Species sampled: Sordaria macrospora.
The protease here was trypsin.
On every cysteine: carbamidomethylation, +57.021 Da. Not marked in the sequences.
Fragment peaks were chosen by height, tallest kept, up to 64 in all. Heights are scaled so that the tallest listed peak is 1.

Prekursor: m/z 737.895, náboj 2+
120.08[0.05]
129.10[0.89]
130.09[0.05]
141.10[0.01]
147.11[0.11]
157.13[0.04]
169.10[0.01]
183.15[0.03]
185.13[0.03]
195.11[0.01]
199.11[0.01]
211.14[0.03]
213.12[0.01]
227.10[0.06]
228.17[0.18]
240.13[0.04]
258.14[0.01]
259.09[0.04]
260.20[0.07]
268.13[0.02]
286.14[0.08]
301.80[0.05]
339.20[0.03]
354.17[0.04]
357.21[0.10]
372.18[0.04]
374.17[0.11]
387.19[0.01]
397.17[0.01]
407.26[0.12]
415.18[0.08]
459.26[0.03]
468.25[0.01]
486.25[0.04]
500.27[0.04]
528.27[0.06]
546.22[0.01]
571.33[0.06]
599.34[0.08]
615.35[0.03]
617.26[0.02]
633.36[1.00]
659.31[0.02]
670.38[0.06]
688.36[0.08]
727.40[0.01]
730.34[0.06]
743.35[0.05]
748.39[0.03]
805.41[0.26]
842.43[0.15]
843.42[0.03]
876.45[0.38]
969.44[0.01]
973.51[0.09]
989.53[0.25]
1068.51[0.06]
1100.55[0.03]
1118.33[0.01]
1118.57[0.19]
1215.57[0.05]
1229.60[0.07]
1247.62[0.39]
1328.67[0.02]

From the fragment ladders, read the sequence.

The precursor has m/z 737.895 and charge 2+, which gives a neutral mass of 1473.775 Da.

The y series is read from the C-terminus and starts from water plus a proton (19.018):
y1 147.11: +128.09 = K
y2 260.20: +113.09 = L/I
y3 407.26: +147.06 = F
y5 633.36: +226.10 = possibly E + P (order not shown)
y6 748.39: +115.03 = D
y7 805.41: +57.02 = G
y8 876.45: +71.04 = A
y9 989.53: +113.08 = L/I
y10 1118.57: +129.04 = E
y11 1247.62: +129.05 = E
Final y -> MH+: 227.16 = possibly K + V (order not shown)

b series, read from the N-terminus, starting from a proton (1.007):
b2 228.17: +227.16 = possibly K + V (order not shown)
b3 357.21: +129.04 = E
b4 486.25: +129.04 = E
b5 599.34: +113.09 = L/I
b6 670.38: +71.04 = A
b7 727.40: +57.02 = G
b8 842.43: +115.03 = D
b10 1068.51: +226.08 = possibly E + P (order not shown)
b12 1328.67: +260.16 = possibly F + L/I (order not shown)
Step from the final b ion to the whole peptide (MH+ - H2O): 128.10 = K

Sequence with mass gaps: {227.16}EELAGD{226.08}FLK. Any L could be I.

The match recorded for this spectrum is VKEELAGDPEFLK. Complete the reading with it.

VK weighs 227.163, for the gap of 227.16.
PE weighs 226.095, for the gap of 226.08.
The whole peptide comes to 1473.772 Da, against 1473.775 measured.

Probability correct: 0.99
Ions assigned: y1 147.11, y2 260.20, y3 407.26, y5 633.36, y6 748.39, y7 805.41, y8 876.45, y9 989.53, y10 1118.57, y11 1247.62, y12 2+ 688.36, b2 228.17, b3 357.21, b4 486.25, b5 599.34, b6 670.38, b7 727.40, b8 842.43, b10 1068.51, b12 1328.67, y1-H2O 129.10, y1-NH3 130.09, y5-H2O 615.35, y10-H2O 1100.55, y11-H2O 1229.60, b2-NH3 211.14, b3-H2O 339.20, b4-H2O 468.25, internal LA-CO 157.13, internal LA 185.13, internal PE-CO 199.11, internal PE 227.10, internal KE-H2O 240.13, internal KE 258.14, internal EE 259.09, internal EEL-H2O 354.17, internal EEL 372.18, internal PEF 374.17, internal KEE 387.19, internal KEEL 500.27, imm. F 120.08